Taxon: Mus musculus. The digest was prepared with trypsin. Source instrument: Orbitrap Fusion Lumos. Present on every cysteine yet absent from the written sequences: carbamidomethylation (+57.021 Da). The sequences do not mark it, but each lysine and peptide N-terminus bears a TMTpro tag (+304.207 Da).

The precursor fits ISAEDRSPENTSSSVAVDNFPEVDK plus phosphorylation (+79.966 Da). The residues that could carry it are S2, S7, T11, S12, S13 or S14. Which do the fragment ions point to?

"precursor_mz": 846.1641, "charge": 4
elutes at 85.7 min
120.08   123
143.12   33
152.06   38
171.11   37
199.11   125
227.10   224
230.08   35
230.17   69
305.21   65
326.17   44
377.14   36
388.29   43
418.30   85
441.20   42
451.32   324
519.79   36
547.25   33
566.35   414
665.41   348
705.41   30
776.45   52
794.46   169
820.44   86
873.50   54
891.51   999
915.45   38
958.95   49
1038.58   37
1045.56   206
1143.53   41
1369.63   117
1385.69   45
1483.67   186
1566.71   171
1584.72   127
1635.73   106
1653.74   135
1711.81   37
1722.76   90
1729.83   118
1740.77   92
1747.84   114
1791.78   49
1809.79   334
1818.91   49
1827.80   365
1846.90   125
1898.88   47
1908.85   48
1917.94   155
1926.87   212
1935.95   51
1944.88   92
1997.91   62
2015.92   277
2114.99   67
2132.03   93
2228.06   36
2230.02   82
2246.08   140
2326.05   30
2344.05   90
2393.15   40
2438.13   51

The signal assigned to b7 at 1143.53, b9 at 1369.63 and b10 at 1483.67 is compatible with S7 and not with T11. Compatible with b4 at 705.41 and b5 at 820.44: S7. Not compatible: S2. The site that agrees with b9 at 1369.63, b10 at 1483.67 and b11 at 1584.72 is S7 and not S12. The site is S7, and the peptide is written ISAEDRS(ph)PENTSSSVAVDNFPEVDK.

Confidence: 0.99
Assignments: {"y5": 891.51, "y2": 566.35, "b14-18": 1827.80, "y3": 665.41, "y1": 451.32, "b16": 2015.92, "int. PE": 227.10, "b15-18": 1926.87, "b7-98": 1045.56, "b10": 1483.67, "b11-18": 1566.71, "y4": 794.46, "b16-98": 1917.94, "b19-98": 2246.08, "b12-18": 1653.74, "b11": 1584.72, "int. PE-28": 199.11, "b15-98": 1846.90, "Imm-F": 120.08, "b9": 1369.63, "b14-98": 1747.84, "b18-98": 2132.03, "b15": 1944.88, "b13-18": 1740.77, "b19": 2344.05, "b5": 820.44, "b1": 418.30, "b18": 2230.02, "b17": 2114.99, "tag ion": 305.21, "b16-18": 1997.91, "y5-18": 873.50, "y4-18": 776.45, "b10-98": 1385.69, "int. PEV": 326.17, "int. PEVD": 441.20, "b7": 1143.53, "b20-98": 2393.15, "y6": 1038.58, "int. VA": 171.11, "y6^2": 519.79, "int. DNF": 377.14, "int. DN": 230.08, "int. VA-28": 143.12, "b19-18": 2326.05, "b4": 705.41}